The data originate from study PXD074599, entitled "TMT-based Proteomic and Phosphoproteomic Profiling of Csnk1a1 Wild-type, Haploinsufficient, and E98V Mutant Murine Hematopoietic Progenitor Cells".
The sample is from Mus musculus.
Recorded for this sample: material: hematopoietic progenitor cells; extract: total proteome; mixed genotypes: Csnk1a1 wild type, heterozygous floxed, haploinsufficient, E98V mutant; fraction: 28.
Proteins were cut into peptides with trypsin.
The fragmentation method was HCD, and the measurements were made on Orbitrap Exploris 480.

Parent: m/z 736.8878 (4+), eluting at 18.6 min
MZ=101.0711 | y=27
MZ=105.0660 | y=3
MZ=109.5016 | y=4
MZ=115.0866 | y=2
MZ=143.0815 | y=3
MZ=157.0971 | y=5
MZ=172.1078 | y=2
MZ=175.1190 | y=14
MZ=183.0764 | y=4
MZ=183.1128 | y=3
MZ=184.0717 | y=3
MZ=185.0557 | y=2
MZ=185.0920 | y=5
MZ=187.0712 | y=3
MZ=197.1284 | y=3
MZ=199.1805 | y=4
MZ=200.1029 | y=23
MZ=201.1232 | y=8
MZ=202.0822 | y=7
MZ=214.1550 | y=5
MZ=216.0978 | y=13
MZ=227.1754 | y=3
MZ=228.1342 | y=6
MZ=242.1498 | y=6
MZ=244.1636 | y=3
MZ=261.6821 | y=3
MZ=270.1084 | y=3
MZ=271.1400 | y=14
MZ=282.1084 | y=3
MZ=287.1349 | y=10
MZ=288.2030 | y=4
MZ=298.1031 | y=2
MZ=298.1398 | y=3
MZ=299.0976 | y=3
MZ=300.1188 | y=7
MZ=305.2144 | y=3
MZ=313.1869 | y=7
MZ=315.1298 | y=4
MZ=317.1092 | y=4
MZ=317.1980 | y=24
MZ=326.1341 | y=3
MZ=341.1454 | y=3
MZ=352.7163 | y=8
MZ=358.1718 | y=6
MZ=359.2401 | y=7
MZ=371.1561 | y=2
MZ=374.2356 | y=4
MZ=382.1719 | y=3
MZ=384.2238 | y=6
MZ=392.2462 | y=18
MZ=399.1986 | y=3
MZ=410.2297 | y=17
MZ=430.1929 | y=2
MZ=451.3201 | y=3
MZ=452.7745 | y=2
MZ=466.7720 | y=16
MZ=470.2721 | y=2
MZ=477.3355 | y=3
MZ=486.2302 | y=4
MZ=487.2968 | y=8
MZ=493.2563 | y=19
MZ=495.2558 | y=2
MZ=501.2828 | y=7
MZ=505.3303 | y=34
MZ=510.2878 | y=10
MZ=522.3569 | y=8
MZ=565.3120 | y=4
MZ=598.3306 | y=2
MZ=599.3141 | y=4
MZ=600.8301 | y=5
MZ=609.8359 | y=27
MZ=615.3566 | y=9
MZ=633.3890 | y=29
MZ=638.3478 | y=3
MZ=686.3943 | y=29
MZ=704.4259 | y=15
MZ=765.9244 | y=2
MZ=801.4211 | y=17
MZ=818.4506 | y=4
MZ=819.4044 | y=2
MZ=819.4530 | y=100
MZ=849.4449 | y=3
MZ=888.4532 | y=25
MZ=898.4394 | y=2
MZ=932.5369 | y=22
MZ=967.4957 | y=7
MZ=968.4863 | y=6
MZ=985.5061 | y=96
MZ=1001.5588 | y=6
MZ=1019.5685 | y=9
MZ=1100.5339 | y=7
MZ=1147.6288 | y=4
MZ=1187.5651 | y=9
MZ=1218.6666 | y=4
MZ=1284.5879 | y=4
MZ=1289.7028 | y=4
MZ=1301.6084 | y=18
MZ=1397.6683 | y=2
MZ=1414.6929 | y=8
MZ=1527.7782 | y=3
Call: [+304.2071]-SLQADISQAAQIINSDPSDAQQALR
How sure: secure
Mods: a TMTpro tag on the N-terminus
Theoretical neutral mass: 2943.5222 Da
Precursor error: -0.0 ppm
Share of listed intensity explained: 79%
Bond coverage: 24 of 24
Observed mass: 2943.522 Da
Order taken from the database: none
Fragment annotation: 175.1190 (y1) | 288.2030 (y2) | 359.2401 (y3) | 487.2968 (y4) | 615.3566 (y5) | 686.3943 (y6) | 801.4211 (y7) | 888.4532 (y8) | 985.5061 (y9) | 493.2563 (y9(2+)) | 1100.5339 (y10) | 1187.5651 (y11) | 1301.6084 (y12) | 1414.6929 (y13) | 1527.7782 (y14) | 392.2462 (b1) | 505.3303 (b2) | 633.3890 (b3) | 704.4259 (b4) | 819.4530 (b5) | 932.5369 (b6) | 1019.5685 (b7) | 1147.6288 (b8) | 1218.6666 (b9) | 1289.7028 (b10) | 470.2721 (y4-NH3) | 598.3306 (y5-NH3) | 967.4957 (y9-H2O) | 968.4863 (y9-NH3) | 1284.5879 (y12-NH3) | 1397.6683 (y13-NH3) | 1001.5588 (b7-H2O) | 477.3355 (a2) | 115.0866 (AA-CO internal) | 143.0815 (AA internal) | 157.0971 (PS-CO internal) | 172.1078 (QA-CO internal) | 183.1128 (IS-H2O internal) | 184.0717 (NS-H2O internal) | 185.0920 (PS internal) | 187.0712 (AD internal) | 199.1805 (II-CO internal) | 200.1029 (QA internal) | 201.1232 (IS internal) | 202.0822 (NS internal) | 214.1550 (LQ-CO internal) | 216.0978 (SQ internal) | 227.1754 (II internal) | 228.1342 (IN internal) | 242.1498 (LQ internal) | 271.1400 (QAA internal) | 282.1084 (SDP-H2O internal) | 287.1349 (SQA internal) | 299.0976 (NSD-H2O internal) | 300.1188 (SDP internal) | 313.1869 (LQA internal) | 315.1298 (QAD internal) | 317.1092 (NSD internal) | 358.1718 (SQAA internal) | 371.1561 (PSDA internal) | 384.2238 (AAQI internal) | 399.1986 (QAAQ internal) | 430.1929 (INSD internal) | 101.0711 (immonium Q) | 305.2144 (tag ion)